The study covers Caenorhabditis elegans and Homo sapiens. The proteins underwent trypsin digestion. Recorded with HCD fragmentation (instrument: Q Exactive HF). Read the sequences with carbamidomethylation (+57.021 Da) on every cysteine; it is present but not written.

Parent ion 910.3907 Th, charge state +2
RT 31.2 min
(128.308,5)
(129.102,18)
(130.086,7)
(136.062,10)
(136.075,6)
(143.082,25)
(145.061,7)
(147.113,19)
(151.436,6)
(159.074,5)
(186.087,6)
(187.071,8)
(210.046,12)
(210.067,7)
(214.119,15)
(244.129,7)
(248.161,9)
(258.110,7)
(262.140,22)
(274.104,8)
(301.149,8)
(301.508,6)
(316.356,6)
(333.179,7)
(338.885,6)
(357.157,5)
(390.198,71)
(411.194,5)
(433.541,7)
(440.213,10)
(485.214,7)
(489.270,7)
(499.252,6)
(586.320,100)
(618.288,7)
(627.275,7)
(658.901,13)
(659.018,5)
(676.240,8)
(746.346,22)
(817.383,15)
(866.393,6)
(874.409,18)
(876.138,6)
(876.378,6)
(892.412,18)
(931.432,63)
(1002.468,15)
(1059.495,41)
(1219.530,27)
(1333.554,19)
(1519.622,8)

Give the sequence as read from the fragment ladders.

Converting the precursor at m/z 910.3907 (2+) to neutral mass gives 1818.767 Da.

The y series is read from the C-terminus and starts from water plus a proton (19.018):
y1 147.113: +128.095 = K
y2 262.140: +115.027 = D
y3 333.179: +71.039 = A
y4 390.198: +57.019 = G
y5 489.270: +99.072 = V
y6 586.320: +97.050 = P
y7 746.346: +160.026 = C(+57.02)
y8 817.383: +71.037 = A
y9 874.409: +57.026 = G
y10 931.432: +57.023 = G
y11 1002.468: +71.036 = A
y12 1059.495: +57.027 = G
y13 1219.530: +160.035 = C(+57.02)
y14 1333.554: +114.024 = N
y ion 1519.622: +186.068 = a gap (could be W, or A + D, or E + G, in either order)
Difference between MH+ and the last y ion: 300.15 = a gap of unknown composition

b series from the N-terminal end, starting value H+ (1.007):
b2 143.082: +142.075 = possibly A + A
b3 214.119: +71.037 = A
b4 301.149: +87.030 = S

From these steps alone: {142.075}AS{186.068}NCGAGGACPVGADK.

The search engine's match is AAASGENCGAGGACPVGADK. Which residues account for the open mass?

- AA: calculated 142.074, observed 142.075
- GE: calculated 186.064, observed 186.068
Peptide mass: 1818.762 Da (calculated).

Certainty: confident, 99%
Peak annotations:
ion	m/z
y1	147.113
y2	262.140
y3	333.179
y4	390.198
y5	489.270
y6	586.320
y7	746.346
y8	817.383
y9	874.409
y10	931.432
y11	1002.468
y12	1059.495
y13	1219.530
y14	1333.554
y16	1519.622
b2	143.082
b3	214.119
b4	301.149
y1-H2O	129.102
y1-NH3	130.086
y2-H2O	244.129
int. SG	145.061
int. GAG	186.087
int. GE	187.071
int. SGE	274.104
int. CPV	357.157
int. PVGAD	440.213